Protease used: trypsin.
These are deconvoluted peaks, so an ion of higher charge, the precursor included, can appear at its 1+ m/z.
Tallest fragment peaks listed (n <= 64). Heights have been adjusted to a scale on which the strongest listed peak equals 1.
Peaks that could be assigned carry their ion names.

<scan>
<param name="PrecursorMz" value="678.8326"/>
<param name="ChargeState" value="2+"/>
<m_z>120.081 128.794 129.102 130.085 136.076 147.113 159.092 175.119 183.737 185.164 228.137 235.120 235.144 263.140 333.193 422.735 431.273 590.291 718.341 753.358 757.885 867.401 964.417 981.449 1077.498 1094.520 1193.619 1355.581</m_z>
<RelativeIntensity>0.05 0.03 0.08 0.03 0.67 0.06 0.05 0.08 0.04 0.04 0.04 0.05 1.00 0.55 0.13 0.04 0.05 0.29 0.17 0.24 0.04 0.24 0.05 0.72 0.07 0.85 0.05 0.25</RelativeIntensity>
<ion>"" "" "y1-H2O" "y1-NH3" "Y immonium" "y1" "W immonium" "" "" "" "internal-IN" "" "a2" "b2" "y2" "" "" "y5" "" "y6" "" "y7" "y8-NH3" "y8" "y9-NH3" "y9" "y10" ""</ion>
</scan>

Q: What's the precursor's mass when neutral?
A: 1355.651 Da, i.e. (m/z − 1.00728) × 2.

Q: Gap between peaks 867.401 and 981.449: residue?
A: A residue mass of 114.043, that of asparagine (N), matches the observed gap of 114.048.

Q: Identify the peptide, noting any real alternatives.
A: YVINNYGAEWK (almost certain)

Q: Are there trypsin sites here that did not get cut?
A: None present.

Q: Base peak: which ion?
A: The ion observed at m/z 235.144 is a2. It represents the first 2 residues (YV), charge 1+, minus CO.

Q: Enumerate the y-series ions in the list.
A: y1, y2, y5, y6, y7, y8, y9 and y10.

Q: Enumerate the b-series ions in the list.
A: b2.